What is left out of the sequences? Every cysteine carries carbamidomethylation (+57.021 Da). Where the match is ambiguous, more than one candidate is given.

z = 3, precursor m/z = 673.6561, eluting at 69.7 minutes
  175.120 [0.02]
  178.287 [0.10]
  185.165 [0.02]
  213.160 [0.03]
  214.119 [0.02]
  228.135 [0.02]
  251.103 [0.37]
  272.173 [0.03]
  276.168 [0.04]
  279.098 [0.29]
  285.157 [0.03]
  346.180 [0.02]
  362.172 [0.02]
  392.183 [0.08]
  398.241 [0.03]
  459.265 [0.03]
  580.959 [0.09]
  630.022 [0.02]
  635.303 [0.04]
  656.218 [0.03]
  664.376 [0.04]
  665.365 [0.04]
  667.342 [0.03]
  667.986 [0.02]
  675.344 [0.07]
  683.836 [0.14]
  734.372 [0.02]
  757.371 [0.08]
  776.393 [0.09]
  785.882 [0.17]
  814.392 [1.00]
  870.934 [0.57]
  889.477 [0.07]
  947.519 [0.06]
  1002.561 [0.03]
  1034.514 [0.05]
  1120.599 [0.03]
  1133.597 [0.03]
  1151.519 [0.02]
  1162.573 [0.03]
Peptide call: DYLGGFGFQGDKVTEETR (prob. 99%)
Modified residues: none
Chemical formula: C89H131N23O31
Monoisotopic mass: 2017.9381 Da
Share of listed intensity explained: 77%
Cleavages seen: 11 of 17
From protein: Probable ATP-binding protein YheS (yheS, P63390)
Residues: 412-429
Residues whose order the peaks leave open: D1-Y2, G7-F8, G10-K12, T14-E16
Annotation: y1 = 175.120, internal-LGG = 228.135, a2 = 251.103, y2 = 276.168, b2 = 279.098, b3 = 392.183, y16 3+ = 580.959, y5 = 635.303, parent-NH3 3+ = 667.986, y12 2+ = 683.836, y6 = 734.372, y13 2+ = 757.371, y14 2+ = 785.882, y15 2+ = 814.392, y16 2+ = 870.934, y9 = 1034.514, y10 = 1162.573

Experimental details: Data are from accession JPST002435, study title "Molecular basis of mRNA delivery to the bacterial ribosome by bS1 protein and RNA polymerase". The specimen is from Escherichia coli. Recorded for this sample: fraction: peptide SEC fraction 10. The sample was digested using trypsin. Setup: Orbitrap Fusion Lumos, HCD.